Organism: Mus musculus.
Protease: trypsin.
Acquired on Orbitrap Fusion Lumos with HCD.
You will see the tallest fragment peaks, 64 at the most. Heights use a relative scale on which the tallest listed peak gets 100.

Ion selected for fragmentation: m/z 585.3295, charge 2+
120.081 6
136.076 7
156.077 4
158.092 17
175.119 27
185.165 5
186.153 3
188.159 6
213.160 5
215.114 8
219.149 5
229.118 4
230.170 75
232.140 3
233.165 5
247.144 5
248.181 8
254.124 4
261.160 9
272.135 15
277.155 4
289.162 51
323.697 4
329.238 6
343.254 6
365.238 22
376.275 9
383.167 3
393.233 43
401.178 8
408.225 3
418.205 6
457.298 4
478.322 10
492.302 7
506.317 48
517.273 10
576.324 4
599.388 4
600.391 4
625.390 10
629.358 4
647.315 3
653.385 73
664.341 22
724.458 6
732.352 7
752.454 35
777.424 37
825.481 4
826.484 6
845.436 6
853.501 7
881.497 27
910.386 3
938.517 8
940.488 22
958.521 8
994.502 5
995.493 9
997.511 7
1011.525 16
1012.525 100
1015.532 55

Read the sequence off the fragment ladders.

The 2+ precursor at m/z 585.3295 corresponds to a neutral mass of 1168.644 Da.

Starting from water plus a proton (19.018), the y series reads from the C-terminus:
y1 175.119: +156.101 = R
y2 232.140: +57.021 = G
y3 289.162: +57.022 = G
y4 418.205: +129.043 = E
y5 517.273: +99.068 = V
y6 664.341: +147.068 = F
y7 777.424: +113.083 = L/I
Going from the last y ion to the whole peptide (MH+): 392.23 = Y with the terminal +229.16

We read the b series from the N-terminus, starting from a proton (1.007):
b1 393.233: +392.226 = Y with the terminal +229.16
b2 506.317: +113.084 = L/I
b3 653.385: +147.068 = F
b4 752.454: +99.069 = V
b5 881.497: +129.043 = E
b6 938.517: +57.020 = G
The last b ion falls 213.12 short of MH+ minus water, which corresponds to a gap, perhaps G + R, or N + V

For the matched peptide, [TMT6plex]-YLFVEGGR, the calculated mass is 1168.644 Da. Caveat: nothing in these steps tells L from I.

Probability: 99%
Fragment assignments: 230.170 [intact tag], 653.385 [b3], 289.162 [y3], 506.317 [b2], 393.233 [b1], 777.424 [y7], 752.454 [b4], 175.119 [y1], 881.497 [b5], 664.341 [y6], 365.238 [a1], 158.092 [y1-NH3], 272.135 [y3-NH3], 517.273 [y5], 625.390 [a3], 478.322 [a2], 261.160 [int(LF)], 938.517 [b6], 215.114 [y2-NH3], 401.178 [y4-NH3], 136.076 [Imm-Y], 853.501 [a5], 724.458 [a4], 120.081 [Imm-F], 418.205 [y4], 233.165 [int(LF-CO)], 219.149 [int(FV-CO)], 247.144 [int(FV)], 229.118 [int(VE)], 576.324 [parent-H2O++], 232.140 [y2], 647.315 [y6-NH3]